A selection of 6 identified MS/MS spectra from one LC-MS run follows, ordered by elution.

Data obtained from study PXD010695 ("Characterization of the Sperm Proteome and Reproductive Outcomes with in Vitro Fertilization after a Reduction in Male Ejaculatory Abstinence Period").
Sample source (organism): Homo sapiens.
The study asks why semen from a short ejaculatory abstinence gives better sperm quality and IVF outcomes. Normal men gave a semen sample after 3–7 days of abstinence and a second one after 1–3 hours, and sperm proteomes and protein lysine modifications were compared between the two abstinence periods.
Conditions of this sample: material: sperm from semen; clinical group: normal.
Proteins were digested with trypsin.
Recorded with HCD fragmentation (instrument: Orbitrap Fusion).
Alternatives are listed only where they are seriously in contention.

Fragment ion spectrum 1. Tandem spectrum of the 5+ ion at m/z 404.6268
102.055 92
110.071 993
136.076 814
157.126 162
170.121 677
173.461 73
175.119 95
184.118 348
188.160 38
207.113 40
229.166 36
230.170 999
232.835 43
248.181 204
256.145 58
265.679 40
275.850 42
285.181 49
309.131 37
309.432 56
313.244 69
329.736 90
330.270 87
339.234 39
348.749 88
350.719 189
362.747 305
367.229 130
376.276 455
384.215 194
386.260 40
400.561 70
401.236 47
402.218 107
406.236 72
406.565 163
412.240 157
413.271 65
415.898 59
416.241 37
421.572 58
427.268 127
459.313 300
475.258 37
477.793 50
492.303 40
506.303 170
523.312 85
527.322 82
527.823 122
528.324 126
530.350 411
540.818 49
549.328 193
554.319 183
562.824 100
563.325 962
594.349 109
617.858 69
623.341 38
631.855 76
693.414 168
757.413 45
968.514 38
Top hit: (tmt)-HK(tmt)ETGNHYAM(ox)K(tmt) (prob. 99%)
Mass error: +0.0 ppm
Matched intensity: 64%
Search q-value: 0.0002
Protein match: cAMP-dependent protein kinase catalytic subunit alpha (PRKACA, P17612)
Observed mass: 2018.098 Da
What each peak is:
102.055: imm E
110.071: imm H
136.076: imm Y
184.118: b(1)^2
230.170: whole tag
285.181: b(3)^3
309.131: internal GNH
339.234: a(1)
362.747: b(2)^2
367.229: b(1)
376.276: y(1)
421.572: b(7)^3
427.268: b(3)^2
459.313: y(2)-CH4SO
477.793: b(4)^2
506.303: b(5)^2
523.312: y(2)
530.350: y(3)-CH4SO
554.319: b(6)-H2O^2
563.325: b(6)^2
594.349: y(3)
623.341: b(7)-NH3^2
631.855: b(7)^2
693.414: y(4)-CH4SO
757.413: y(4)

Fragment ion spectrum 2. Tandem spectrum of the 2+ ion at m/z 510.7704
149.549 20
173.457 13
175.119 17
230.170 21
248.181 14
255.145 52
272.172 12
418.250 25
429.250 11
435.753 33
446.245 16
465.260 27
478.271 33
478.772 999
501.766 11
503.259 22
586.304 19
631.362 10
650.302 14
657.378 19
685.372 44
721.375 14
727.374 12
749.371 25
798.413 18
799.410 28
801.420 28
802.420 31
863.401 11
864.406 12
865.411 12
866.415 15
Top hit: (tmt)-SEM(ox)GVPR (prob. 90%)
Mass error: -1.0 ppm
Matched intensity: 77%
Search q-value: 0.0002
Protein match: Testis-expressed basic protein 1 (TSBP1, Q5SRN2)
Observed mass: 1019.526 Da
What each peak is:
175.119: y(1)
230.170: whole tag
255.145: y(2)-NH3
272.172: y(2)
418.250: a(2)
446.245: b(2)
478.772: parent-CH4SO^2
501.766: parent-H2O^2
586.304: b(4)-CH4SO
650.302: b(4)
685.372: b(5)-CH4SO
721.375: a(5)
749.371: b(5)

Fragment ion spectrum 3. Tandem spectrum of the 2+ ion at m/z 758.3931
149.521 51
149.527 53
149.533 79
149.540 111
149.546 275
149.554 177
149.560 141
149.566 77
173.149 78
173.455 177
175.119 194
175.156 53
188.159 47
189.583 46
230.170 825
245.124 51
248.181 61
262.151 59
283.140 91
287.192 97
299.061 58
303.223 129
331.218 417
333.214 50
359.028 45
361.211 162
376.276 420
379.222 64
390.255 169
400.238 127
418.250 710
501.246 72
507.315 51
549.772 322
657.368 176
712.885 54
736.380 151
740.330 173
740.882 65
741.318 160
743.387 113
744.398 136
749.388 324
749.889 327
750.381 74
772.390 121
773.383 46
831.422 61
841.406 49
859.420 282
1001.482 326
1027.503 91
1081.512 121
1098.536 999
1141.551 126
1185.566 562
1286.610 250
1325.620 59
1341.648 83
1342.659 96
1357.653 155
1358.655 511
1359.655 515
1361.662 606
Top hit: (tmt)-TSPPC(cam)SPANLSR (prob. 99%)
Mass error: +0.2 ppm
Matched intensity: 56%
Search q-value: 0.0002
Protein match: Choline-phosphate cytidylyltransferase A (PCYT1A, P49585)
Observed mass: 1514.772 Da
What each peak is:
175.119: y(1)
230.170: whole tag
245.124: y(2)-NH3
262.151: y(2)
283.140: internal PAN
303.223: a(1)
331.218: b(1)
390.255: a(2)
400.238: b(2)-H2O
418.250: b(2)
501.246: y(9)^2
549.772: y(10)^2
657.368: y(6)
744.398: y(7)
749.388: parent-H2O^2
749.889: parent-H2O^2+i
772.390: b(5)
831.422: a(6)
841.406: b(6)-H2O
859.420: b(6)
1001.482: y(9)
1027.503: b(8)
1081.512: y(10)-NH3
1098.536: y(10)
1141.551: b(9)
1185.566: y(11)

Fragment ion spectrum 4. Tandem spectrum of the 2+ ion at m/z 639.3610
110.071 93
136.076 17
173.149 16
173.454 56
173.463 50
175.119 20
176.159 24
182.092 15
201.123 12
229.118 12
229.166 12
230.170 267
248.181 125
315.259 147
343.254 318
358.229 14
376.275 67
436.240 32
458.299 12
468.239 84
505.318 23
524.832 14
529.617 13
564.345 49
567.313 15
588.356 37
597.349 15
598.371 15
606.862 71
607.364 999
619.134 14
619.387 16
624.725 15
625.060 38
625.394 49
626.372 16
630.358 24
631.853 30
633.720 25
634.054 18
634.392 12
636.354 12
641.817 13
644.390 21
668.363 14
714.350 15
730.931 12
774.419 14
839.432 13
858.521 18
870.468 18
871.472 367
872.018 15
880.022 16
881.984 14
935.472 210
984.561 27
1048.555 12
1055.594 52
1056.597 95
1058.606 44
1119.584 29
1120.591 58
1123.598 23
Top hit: (tmt)-LPGEM(ox)EK(tmt) (prob. 95%)
Mass error: -2.2 ppm
Matched intensity: 65%
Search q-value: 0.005
Protein match: Lysophospholipase-like protein 1 (LYPLAL1, Q5VWZ2)
Observed mass: 1276.707 Da
What each peak is:
230.170: whole tag
315.259: a(1)
343.254: b(1)
376.275: y(1)
436.240: y(6)-CH4SO^2
468.239: y(6)^2
505.318: y(2)
588.356: y(3)-CH4SO
607.364: parent-CH4SO^2
626.372: b(4)
630.358: parent-H2O^2
774.419: y(5)-CH4SO
871.472: y(6)-CH4SO
935.472: y(6)

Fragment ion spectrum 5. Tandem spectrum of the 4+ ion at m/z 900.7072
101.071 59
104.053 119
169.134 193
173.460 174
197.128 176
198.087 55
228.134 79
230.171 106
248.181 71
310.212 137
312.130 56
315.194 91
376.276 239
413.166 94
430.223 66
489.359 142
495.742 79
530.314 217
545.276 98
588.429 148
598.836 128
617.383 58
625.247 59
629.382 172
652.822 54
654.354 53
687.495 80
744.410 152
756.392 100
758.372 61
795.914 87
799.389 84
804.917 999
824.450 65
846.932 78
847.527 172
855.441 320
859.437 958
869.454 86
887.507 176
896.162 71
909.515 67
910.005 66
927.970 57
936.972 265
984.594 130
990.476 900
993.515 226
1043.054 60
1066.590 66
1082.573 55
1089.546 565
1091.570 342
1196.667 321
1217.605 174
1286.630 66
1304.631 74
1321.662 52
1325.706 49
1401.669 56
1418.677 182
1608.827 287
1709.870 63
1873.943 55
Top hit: (tmt)-SNVVDDMVQSNPVLYTPGEEPDHC(cam)VVIK(tmt) (prob. 99%)
Mass error: -1.6 ppm
Matched intensity: 83%
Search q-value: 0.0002
Protein match: Inositol-3-phosphate synthase 1 (ISYNA1, Q9NPH2)
Observed mass: 3598.800 Da
What each peak is:
101.071: imm Q
104.053: imm M
169.134: internal PV-CO
197.128: internal PV
228.134: internal VQ
230.171: whole tag
310.212: internal PVL
376.276: y(1)
413.166: internal PGEE
489.359: y(2)
530.314: b(3)
588.429: y(3)
598.836: y(8)^2
625.247: internal PGEEPD
629.382: b(4)
654.354: y(9)-H2O^2
687.495: y(4)
744.410: b(5)
756.392: y(11)^2
795.914: y(12)-H2O^2
804.917: y(12)^2
846.932: y(13)-NH3^2
847.527: y(5)
855.441: y(13)^2
859.437: b(6)
927.970: y(14)-H2O^2
936.972: y(14)^2
984.594: y(6)
990.476: b(7)
993.515: y(15)^2
1043.054: y(16)^2
1089.546: b(8)
1091.570: y(17)^2
1196.667: y(8)
1217.605: b(9)
1286.630: b(10)-H2O
1304.631: b(10)
1325.706: y(9)
1418.677: b(11)
1608.827: y(12)
1709.870: y(13)

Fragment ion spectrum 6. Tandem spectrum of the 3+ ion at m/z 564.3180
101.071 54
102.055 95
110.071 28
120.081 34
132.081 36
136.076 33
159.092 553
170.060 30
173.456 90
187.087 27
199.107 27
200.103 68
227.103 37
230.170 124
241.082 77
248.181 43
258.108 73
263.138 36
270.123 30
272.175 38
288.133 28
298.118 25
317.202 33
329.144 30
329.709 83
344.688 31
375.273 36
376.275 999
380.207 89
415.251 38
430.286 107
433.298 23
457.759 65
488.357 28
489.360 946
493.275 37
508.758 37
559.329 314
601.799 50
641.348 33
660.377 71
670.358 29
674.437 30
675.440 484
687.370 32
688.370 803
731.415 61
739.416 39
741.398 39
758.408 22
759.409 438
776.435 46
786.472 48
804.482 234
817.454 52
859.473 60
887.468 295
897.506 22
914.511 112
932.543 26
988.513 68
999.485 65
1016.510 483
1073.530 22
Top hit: (tmt)-SLEEAQEWLK(tmt) (prob. 99%)
Mass error: -1.3 ppm
Matched intensity: 82%
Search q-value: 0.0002
Protein match: Ethylmalonyl-CoA decarboxylase (ECHDC1, Q9NTX5)
Observed mass: 1689.932 Da
What each peak is:
101.071: imm Q
102.055: imm E
159.092: imm W
200.103: internal AQ
230.170: whole tag
258.108: internal QE
317.202: b(1)
329.144: internal EAQ
329.709: y(3)-NH3^2
376.275: y(1)
430.286: b(2)
489.360: y(2)
559.329: b(3)
660.377: a(4)
670.358: b(4)-H2O
675.440: y(3)
688.370: b(4)
731.415: a(5)
741.398: b(5)-H2O
759.409: b(5)
786.472: y(4)-H2O
804.482: y(4)
859.473: a(6)
887.468: b(6)
932.543: y(5)
988.513: a(7)
999.485: b(7)-NH3
1016.510: b(7)